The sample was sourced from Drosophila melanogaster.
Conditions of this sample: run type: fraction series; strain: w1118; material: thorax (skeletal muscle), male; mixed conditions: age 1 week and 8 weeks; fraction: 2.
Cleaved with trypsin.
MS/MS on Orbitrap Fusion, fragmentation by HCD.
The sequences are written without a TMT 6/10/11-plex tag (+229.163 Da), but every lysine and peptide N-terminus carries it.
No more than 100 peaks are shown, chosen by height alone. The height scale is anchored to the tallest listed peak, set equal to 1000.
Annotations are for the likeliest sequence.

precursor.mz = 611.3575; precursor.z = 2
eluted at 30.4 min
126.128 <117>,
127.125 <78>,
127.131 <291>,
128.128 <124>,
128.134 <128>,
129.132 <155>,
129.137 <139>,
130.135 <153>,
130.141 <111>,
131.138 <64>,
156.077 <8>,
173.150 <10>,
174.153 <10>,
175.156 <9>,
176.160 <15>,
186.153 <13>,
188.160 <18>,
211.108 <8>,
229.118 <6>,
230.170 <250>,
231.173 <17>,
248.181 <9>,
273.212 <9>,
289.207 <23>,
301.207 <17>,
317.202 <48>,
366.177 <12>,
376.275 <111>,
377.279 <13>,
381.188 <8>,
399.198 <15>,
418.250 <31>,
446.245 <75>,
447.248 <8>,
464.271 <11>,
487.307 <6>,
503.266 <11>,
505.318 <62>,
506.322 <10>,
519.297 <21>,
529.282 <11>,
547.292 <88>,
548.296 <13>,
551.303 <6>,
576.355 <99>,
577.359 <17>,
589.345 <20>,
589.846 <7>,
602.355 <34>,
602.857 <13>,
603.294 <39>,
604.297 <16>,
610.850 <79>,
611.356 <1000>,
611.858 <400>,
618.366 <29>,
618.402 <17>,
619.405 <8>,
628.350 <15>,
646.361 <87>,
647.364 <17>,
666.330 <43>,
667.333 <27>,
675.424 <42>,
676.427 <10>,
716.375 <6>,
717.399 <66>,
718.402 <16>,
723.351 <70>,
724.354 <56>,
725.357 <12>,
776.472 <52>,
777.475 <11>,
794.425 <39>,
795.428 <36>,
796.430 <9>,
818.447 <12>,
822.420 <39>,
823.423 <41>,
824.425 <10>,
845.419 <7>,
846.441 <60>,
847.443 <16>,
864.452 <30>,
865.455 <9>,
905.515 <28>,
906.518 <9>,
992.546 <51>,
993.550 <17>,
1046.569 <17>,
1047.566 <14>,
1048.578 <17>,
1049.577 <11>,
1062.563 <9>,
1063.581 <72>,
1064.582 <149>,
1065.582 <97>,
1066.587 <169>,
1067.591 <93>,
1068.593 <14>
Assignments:
- y1, 376.275
- y2, 505.318
- y3, 576.355
- y4, 675.424
- y5, 776.472
- y6, 905.515
- b1, 317.202
- b2, 446.245
- b3, 547.292
- b4, 646.361
- b5, 717.399
- b6, 846.441
- y2-18, 487.307
- b3-18, 529.282
- b4-18, 628.350
- a1, 289.207
- a2, 418.250
- a3, 519.297
- a4, 618.366
- a6, 818.447
- p-18^2, 602.355
- p^2, 611.356
- whole tag, 230.170
- reporter ion, 126.128
- reporter ion, 127.125
- reporter ion, 127.131
- reporter ion, 128.128
- reporter ion, 128.134
- reporter ion, 129.132
- reporter ion, 129.137
- reporter ion, 130.135
- reporter ion, 130.141
- reporter ion, 131.138
- whole tag M+1, 231.173
- y1 M+1, 377.279
- b2 M+1, 447.248
- y2 M+1, 506.322
- b3 M+1, 548.296
- y3 M+1, 577.359
- p-18^2 M+1, 602.857
- p^2 M+1, 611.858
- b4 M+1, 647.364
- y4 M+1, 676.427
- b5 M+1, 718.402
- y5 M+1, 777.475
- b6 M+1, 847.443
- y6 M+1, 906.518
First choice: SETVAEK - very strong
Modified residues: only the fixed ones
Calculated monoisotopic mass: 1220.7018 Da
Precursor mass error: -1.1 ppm
Share of listed intensity explained: 73%
Cleavages seen: 6 of 6
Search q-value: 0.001
Protein match: Ankyrin 2, isoform U (Ank2, M9MRX4)
Residues: 1997-2003
Neutral mass: 1220.700 Da
Residues whose order the peaks leave open: none